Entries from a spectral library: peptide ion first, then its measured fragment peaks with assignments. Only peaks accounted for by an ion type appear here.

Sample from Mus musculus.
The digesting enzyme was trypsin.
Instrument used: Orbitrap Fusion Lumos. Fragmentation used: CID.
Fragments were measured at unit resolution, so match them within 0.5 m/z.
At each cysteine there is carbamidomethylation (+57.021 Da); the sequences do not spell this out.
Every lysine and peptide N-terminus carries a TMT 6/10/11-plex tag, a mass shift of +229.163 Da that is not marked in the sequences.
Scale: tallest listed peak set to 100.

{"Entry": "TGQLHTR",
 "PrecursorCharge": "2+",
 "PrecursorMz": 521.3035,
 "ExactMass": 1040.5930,
 "peaks": {"175.08": [11, "y1"],"259.09": [4, "y2-NH3"],"276.08": [4, "y2"],"303.19": [3, "a1"],"331.13": [4, "b1"],"383.73": [14, "b5²⁺"],"388.16": [3, "b2"],"396.21": [4, "y3-NH3"],"413.24": [6, "y3"],"488.21": [4, "a3"],"499.29": [40, "b3-NH3"],"500.37": [5, "b3-NH3 M+1"],"512.52": [100, "precursor-H2O²⁺"],"516.24": [7, "b3"],"629.40": [22, "b4"],"630.48": [2, "b4 M+1"],"711.37": [14, "y6"],"712.34": [2, "y6 M+1"],"766.37": [15, "b5"],"767.34": [1, "b5 M+1"],"849.43": [3, "b6-H2O"],"867.44": [15, "b6"],"868.36": [3, "b6 M+1"]}}
Match confidence: probable, 95%

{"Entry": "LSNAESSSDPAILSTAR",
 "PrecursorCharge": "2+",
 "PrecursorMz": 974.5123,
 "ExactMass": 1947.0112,
 "peaks": {"343.31": [4, "b1"],"430.32": [3, "b2"],"544.36": [5, "b3"],"547.36": [3, "y5"],"587.43": [2, "a4"],"615.33": [4, "b4"],"744.42": [12, "b5"],"810.54": [4, "y8-H2O"],"828.52": [100, "y8"],"900.50": [2, "b7-H2O"],"901.42": [2, "b7-NH3"],"918.48": [4, "b7"],"919.49": [3, "b7 M+1"],"926.47": [3, "y9-NH3"],"943.52": [3, "y9"],"1030.54": [3, "y10"],"1102.51": [4, "b9-H2O"],"1103.49": [12, "b9-NH3"],"1104.48": [5, "b9-NH3 M+1"],"1117.58": [4, "y11"],"1120.52": [83, "b9"],"1204.64": [7, "y12"],"1288.59": [3, "b11"],"1315.64": [3, "y13-H2O"],"1333.60": [3, "y13"],"1401.67": [3, "b12"],"1404.63": [2, "y14"]}}
Match confidence: secure, 99%

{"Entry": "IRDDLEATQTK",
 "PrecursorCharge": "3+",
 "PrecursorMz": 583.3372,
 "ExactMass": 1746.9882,
 "peaks": {"307.75": [27, "b3²⁺"],"343.21": [5, "b1"],"365.23": [100, "b4²⁺"],"376.23": [36, "y1"],"421.73": [11, "b5²⁺"],"459.23": [4, "y2-H2O"],"477.26": [71, "y2"],"478.29": [13, "y2 M+1"],"486.42": [58, "b6²⁺"],"521.92": [46, "b7²⁺"],"563.52": [34, "b8-H2O²⁺"],"577.45": [65, "precursor-H2O³⁺"],"605.28": [30, "y3"],"606.15": [5, "y3 M+1"],"627.54": [19, "b9-H2O²⁺"],"636.49": [57, "b9²⁺"],"687.05": [28, "b10²⁺"],"706.40": [16, "y4"],"707.31": [5, "y4 M+1"],"712.32": [6, "b4-NH3"],"777.45": [24, "y5"],"778.48": [6, "y5 M+1"],"906.40": [4, "y6"],"971.52": [10, "b6"],"1019.54": [24, "y7"],"1020.51": [14, "y7 M+1"],"1025.54": [4, "b7-NH3"],"1042.60": [6, "b7"],"1134.51": [6, "y8"]}}
Match confidence: secure, 99%

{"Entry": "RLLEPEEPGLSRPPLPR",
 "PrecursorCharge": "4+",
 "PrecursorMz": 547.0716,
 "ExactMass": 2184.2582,
 "peaks": {"371.36": [63, "b4²⁺"],"484.38": [39, "b6²⁺"],"536.45": [82, "b12³⁺ or y10-H2O²⁺"],"579.32": [53, "y5"],"580.26": [18, "y5 M+1"],"610.01": [21, "y11²⁺"],"625.74": [12, "b9²⁺"],"638.81": [32, "b15³⁺"],"682.58": [13, "b10²⁺"],"723.07": [100, "y13²⁺"],"741.48": [6, "b4"]}}
Match confidence: secure, 99%